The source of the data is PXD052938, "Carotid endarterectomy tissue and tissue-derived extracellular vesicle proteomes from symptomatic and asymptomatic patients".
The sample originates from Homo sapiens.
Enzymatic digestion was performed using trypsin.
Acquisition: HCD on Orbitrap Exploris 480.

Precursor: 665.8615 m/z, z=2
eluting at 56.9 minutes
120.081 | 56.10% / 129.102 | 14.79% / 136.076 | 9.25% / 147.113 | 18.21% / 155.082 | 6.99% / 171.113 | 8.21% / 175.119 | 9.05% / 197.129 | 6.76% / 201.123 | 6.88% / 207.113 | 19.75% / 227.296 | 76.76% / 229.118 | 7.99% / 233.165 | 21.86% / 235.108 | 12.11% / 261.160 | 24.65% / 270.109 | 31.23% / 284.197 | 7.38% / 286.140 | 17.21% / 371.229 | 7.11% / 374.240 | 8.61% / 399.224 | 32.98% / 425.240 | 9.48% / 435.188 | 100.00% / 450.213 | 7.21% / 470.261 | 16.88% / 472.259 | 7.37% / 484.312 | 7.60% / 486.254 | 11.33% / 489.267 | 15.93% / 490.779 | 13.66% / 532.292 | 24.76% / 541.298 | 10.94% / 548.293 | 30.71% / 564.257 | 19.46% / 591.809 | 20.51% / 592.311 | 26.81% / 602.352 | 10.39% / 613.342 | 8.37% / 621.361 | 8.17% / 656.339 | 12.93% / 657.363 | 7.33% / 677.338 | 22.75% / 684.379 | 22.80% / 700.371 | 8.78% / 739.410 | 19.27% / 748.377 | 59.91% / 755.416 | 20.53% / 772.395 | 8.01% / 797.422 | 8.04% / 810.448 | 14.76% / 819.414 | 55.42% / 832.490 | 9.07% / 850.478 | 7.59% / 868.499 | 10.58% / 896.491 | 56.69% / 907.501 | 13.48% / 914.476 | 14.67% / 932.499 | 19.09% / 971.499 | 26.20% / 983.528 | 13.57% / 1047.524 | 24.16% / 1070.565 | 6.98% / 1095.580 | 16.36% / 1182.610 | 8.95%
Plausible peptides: {"IGLDLAALNM[Oxidation]QR": 0.99}
Modifications: oxidation on M10
Calculated mass: 1329.7075 Da
Cleavages seen: 9 of 11
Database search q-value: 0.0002
From protein: Eosinophil peroxidase (EPX, P11678)
Protein positions: 551-562
Labelled peaks: 171.11 [b2] | 175.12 [y1] | 284.20 [b3] | 286.14 [int. GLD] | 371.23 [a4] | 399.22 [b4] | 450.21 [y3] | 564.26 [y4] | 613.34 [y5-64] | 677.34 [y5] | 684.38 [y6-64] | 748.38 [y6] | 755.42 [y7-64] | 819.41 [y7] | 868.50 [y8-64] | 932.50 [y8] | 983.53 [y9-64] | 1047.52 [y9]